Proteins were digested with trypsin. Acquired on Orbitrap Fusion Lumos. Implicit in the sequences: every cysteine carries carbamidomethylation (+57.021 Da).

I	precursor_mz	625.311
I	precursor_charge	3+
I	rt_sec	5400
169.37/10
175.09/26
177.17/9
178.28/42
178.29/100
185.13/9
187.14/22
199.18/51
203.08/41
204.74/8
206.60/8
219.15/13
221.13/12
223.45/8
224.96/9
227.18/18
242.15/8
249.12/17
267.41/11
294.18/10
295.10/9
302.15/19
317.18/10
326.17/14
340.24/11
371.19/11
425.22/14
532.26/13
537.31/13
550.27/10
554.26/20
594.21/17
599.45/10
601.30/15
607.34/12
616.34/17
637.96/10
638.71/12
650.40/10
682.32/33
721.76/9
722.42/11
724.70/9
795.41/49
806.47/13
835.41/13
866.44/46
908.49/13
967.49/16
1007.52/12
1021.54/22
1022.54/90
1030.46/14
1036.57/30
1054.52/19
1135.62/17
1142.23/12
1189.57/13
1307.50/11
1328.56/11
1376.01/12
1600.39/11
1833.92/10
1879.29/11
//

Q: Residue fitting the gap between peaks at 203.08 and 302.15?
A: A residue mass of 99.07, that of valine (V), matches the observed gap of 99.07.

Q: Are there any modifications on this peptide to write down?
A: Modifications to report: none.

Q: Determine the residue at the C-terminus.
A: Lysine [K].

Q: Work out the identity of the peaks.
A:
* 795.41 = y6
* 866.44 = y7
* 203.08 = b2
* 682.32 = y5
* 175.09 = a2
* 554.26 = y4
* 302.15 = b3
* 1054.52 = y9
* 967.49 = y8
* 425.22 = y3
* 532.26 = b5-H2O
* 371.19 = int IQE
* 550.27 = b5
* 294.18 = y2

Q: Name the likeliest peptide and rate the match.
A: MAVTFVGNSTAIQEMFK
Match confidence: 0.99
Other candidates: none in contention

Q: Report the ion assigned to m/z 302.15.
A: Ion b3 is the peak at m/z 302.15: the first 3 residues (MAV), charge 1+.

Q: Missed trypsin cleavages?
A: No site was missed.